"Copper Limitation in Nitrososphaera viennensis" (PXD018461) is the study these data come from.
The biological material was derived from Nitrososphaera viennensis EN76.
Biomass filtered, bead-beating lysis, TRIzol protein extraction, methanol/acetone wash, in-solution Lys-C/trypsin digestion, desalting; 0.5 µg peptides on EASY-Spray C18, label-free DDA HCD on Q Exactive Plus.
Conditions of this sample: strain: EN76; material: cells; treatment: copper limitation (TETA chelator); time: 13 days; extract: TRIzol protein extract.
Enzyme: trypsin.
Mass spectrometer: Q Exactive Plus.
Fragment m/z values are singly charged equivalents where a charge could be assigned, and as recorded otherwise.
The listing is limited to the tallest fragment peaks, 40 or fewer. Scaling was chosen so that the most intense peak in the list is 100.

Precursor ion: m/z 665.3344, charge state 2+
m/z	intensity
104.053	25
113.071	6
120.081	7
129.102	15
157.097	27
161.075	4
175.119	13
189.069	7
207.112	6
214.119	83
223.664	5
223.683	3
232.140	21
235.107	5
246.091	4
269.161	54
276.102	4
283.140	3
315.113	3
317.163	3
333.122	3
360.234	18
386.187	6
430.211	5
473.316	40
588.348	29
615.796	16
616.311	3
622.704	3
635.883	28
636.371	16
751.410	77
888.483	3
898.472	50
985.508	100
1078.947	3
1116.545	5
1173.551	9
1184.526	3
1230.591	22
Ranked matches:
- VGGMSFYDIKGR [very strong, 99%]
Modified residues: none | Chemical formula: C59H92N16O17S | Theoretical neutral mass: 1328.6547 Da | Error: -0.3 ppm | Intensity explained: 79% | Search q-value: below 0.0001 | Observed mass: 1328.654 Da | Residues whose order the peaks leave open: none
Annotation: 175.12 is y1; 232.14 is y2; 360.23 is y3; 473.32 is y4; 588.35 is y5; 751.41 is y6; 898.47 is y7; 985.51 is y8; 1116.55 is y9; 1230.59 is y11; 615.80 is y11++; 157.10 is b2; 214.12 is b3; 129.10 is a2; 161.08 is int. GM-CO; 189.07 is int. GM; 207.11 is int. SF-CO; 235.11 is int. SF; 246.09 is int. GGM; 276.10 is int. GMS; 333.12 is int. GGMS; 104.05 is imm M; 120.08 is imm F